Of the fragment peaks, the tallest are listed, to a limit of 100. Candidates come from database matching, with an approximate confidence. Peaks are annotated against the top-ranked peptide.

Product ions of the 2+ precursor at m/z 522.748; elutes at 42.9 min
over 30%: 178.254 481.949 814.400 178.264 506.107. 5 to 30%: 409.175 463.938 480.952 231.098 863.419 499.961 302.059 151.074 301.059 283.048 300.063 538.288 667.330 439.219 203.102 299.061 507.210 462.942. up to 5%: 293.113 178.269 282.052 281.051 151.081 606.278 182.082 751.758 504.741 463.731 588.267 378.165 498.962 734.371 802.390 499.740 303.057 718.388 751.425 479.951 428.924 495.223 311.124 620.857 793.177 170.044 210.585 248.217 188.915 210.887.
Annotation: y1 at 182.082, y2 at 311.124, y3 at 439.219, y4 at 538.288, y5 at 667.330, y6 at 814.400, b2 at 231.098, b3 at 378.165, b4 at 507.210, b5 at 606.278, b6 at 734.371, b7 at 863.419, y2-H2O at 293.113, b5-H2O at 588.267, a2 at 203.102
Putative peptide: TEFEVKEY
Reliability: 0.99
Alternatives: none
PTMs: none | Chemical formula: C48H69N9O17 | Calculated monoisotopic mass: 1043.4811 Da | Explained intensity: 24% | Bonds covered: 6 of 7

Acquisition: Species: Homo sapiens. The sample: material: brain tumor tissue; clinical group: medulloblastoma; extract: HLA class I immunoprecipitation (W6/32). Digestion: none; peptides measured without protease treatment. Fragmentation by CID; spectra measured on Orbitrap Fusion Lumos.